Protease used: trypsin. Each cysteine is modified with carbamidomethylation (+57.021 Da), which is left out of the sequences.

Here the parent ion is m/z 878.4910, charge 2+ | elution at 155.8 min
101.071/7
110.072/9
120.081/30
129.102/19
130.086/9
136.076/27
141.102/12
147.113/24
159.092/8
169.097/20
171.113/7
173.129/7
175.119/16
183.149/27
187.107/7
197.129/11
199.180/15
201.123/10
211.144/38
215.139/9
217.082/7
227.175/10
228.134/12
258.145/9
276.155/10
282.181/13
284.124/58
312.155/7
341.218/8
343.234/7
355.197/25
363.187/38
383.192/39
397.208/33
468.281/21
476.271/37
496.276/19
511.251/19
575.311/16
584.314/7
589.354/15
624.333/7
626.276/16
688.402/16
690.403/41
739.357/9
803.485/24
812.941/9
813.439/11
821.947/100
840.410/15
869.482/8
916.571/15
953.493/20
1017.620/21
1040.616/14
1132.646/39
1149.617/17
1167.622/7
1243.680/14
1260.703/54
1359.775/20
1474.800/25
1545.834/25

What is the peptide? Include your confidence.
1) IPADVQDTLITLLSEK | 0.99

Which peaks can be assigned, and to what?
101.071	Imm-Q
129.102	y1-H2O
130.086	y1-NH3
141.102	internal-PA-CO
147.113	y1
169.097	internal-PA
173.129	internal-LS-CO
183.149	a2
197.129	internal-TL-H2O
199.180	internal-LI-CO
201.123	internal-LS
211.144	b2
215.139	internal-TL
217.082	internal-DT
227.175	internal-LI
228.134	internal-VQ
258.145	y2-H2O
276.155	y2
282.181	b3
284.124	internal-PAD
363.187	y3
383.192	internal-PADV
397.208	b4
468.281	a5
476.271	y4
496.276	b5
511.251	internal-PADVQ
589.354	y5
624.333	b6
626.276	internal-PADVQD
690.403	y6
739.357	b7
803.485	y7
812.941	y15-H2O²⁺
813.439	y15-NH3²⁺
821.947	y15²⁺
840.410	b8
869.482	precursor-H2O²⁺
916.571	y8
953.493	b9
1017.620	y9
1132.646	y10
1149.617	b11-H2O
1167.622	b11
1243.680	y11-NH3
1260.703	y11
1359.775	y12
1474.800	y13
1545.834	y14

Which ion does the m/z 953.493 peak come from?
The signal at m/z 953.493 is annotated b9: the first 9 residues (IPADVQDTL), charge 1+.

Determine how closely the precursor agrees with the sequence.
m/z (calc) = 878.4906; error = +0.5 ppm.